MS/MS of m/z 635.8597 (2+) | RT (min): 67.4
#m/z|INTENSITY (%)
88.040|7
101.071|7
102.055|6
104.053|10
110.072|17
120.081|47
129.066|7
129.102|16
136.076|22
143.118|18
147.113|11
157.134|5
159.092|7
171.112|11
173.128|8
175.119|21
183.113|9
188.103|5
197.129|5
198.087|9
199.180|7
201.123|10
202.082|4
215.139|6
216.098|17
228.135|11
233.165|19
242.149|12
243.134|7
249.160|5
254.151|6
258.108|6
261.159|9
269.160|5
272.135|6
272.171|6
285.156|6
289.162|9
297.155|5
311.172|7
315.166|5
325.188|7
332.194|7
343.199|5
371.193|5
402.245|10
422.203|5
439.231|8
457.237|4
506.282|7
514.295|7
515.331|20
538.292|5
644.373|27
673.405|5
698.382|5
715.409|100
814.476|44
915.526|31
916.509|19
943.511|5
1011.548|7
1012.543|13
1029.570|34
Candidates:
1) AGINTVAELINR, probability 0.99
Modifications: none
Chemical formula: C54H95N17O18
Calculated mass: 1269.7041 Da
Share of listed intensity explained: 64%
Measured neutral mass: 1269.705 Da
Residues the ladder does not order: A1-G2
Marked peaks: 101.07 a(2), 102.06 imm(E), 129.07 b(2), 143.12 GI-CO internal, 171.11 GI internal, 173.13 TV-CO internal, 175.12 y(1), 183.11 TV-H2O internal, 188.10 NT-CO internal, 198.09 NT-H2O internal, 201.12 TV internal, 215.14 EL-CO internal, 216.10 NT internal, 228.14 IN internal, 242.15 b(3), 243.13 EL internal, 272.14 y(2)-NH3, 285.16 GIN internal, 289.16 y(2), 297.16 NTV-H2O internal, 315.17 NTV internal, 402.25 y(3), 439.23 b(5)-H2O, 457.24 b(5), 506.28 y(9)-H2O(2+), 515.33 y(4), 644.37 y(5), 698.38 y(6)-NH3, 715.41 y(6), 814.48 y(7), 915.53 y(8), 1011.55 y(9)-H2O, 1012.54 y(9)-NH3, 1029.57 y(9)

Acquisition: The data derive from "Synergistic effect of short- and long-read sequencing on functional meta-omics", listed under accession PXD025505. Experimental condition: organism: human gut metagenome; material: feces; clinical group: healthy; extract: protein fraction from sequential DNA/RNA/protein extraction, in-gel tryptic digest. Digest: trypsin. The peptides were measured on Q Exactive HF.